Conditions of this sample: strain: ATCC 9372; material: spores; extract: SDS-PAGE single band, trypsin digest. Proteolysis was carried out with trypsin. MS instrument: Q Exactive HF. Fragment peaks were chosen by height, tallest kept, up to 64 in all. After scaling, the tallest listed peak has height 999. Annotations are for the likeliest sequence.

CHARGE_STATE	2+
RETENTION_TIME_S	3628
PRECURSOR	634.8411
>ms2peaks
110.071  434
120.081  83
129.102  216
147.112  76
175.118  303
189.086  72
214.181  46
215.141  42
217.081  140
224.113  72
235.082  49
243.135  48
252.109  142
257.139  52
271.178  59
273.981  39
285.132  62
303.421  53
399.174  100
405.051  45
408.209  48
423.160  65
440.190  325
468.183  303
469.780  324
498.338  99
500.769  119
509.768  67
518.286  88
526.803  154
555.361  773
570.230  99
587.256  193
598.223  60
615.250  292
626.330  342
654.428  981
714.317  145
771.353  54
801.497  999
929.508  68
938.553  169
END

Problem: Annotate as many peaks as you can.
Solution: y7 at 801.497, y6 at 654.428, y5 at 555.361, imm(H) at 110.071, parent-NH3²⁺ at 626.330, a4 at 440.190, y8²⁺ at 469.780, b4 at 468.183, y1 at 175.118, b5 at 615.250, a5 at 587.256, y8 at 938.553, y9²⁺ at 526.803, b6 at 714.317, NH internal at 252.109, b2 at 217.081, NHF internal at 399.174, y4 at 498.338, y9-NH3²⁺ at 518.286, imm(F) at 120.081, a2 at 189.086, NH-CO internal at 224.113, HF internal at 285.132, b5-NH3 at 598.223, y2-NH3 at 271.178, HF-CO internal at 257.139

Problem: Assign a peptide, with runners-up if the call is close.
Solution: SENHFVGPLIR (confidence 0.99)

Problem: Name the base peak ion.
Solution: m/z 801.497: y7, the last 7 residues (FVGPLIR), charge 1+.

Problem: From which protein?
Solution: Malonate-semialdehyde dehydrogenase (iolA, A0ABN3Z6U2), residues 320 to 330.

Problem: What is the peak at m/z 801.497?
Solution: That's y7 at m/z 801.497, in other words the last 7 residues (FVGPLIR), charge 1+.